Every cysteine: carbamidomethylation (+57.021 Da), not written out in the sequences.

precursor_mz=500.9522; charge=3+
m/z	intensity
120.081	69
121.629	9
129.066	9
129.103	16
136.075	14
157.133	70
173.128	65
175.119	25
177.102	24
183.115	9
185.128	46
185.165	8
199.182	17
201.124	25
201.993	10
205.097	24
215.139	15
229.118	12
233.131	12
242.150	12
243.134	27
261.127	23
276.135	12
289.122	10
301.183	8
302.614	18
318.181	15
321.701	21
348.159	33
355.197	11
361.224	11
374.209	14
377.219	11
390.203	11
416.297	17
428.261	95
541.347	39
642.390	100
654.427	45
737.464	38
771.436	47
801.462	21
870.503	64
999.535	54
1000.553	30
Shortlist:
#1 LAGFLEVEPEKLR (confidence 99%)
Mods: none | Formula: C69H113N17O20 | Calculated mass: 1499.8348 Da | Precursor mass error: -0.0 ppm | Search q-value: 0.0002 | Taxon: Aspergillus brasiliensis
Peak identities:
m/z 120.081: immonium F
m/z 129.066: internal-AG
m/z 157.133: a(2)
m/z 175.119: y(1)
m/z 177.102: internal-GF-CO
m/z 185.128: b(2)
m/z 205.097: internal-GF
m/z 215.139: internal-LE-CO
m/z 229.118: internal-EV
m/z 242.150: b(3)
m/z 243.134: internal-LE
m/z 276.135: internal-AGF
m/z 318.181: internal-GFL
m/z 321.701: y(5)++
m/z 355.197: internal-PEK
m/z 377.219: y(6)-H2O++
m/z 390.203: internal-FLE
m/z 416.297: y(3)
m/z 642.390: y(5)
m/z 771.436: y(6)
m/z 870.503: y(7)
m/z 999.535: y(8)
Probably mixed in: SIM[Oxidation]LLPVGR [z=2] - b(2) 201.124, b(3) 348.159, y(4) 428.261, y(5) 541.347, y(6) 654.427, y(7) 801.462

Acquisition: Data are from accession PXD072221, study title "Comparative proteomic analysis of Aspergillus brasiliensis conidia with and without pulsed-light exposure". organism=Aspergillus brasiliensis CBS 101740. Experimental condition: strain: CBS 101740; material: conidia; treatment: untreated control; dose: 0 J/cm2. Digestion: trypsin. Source instrument: Q Exactive HF.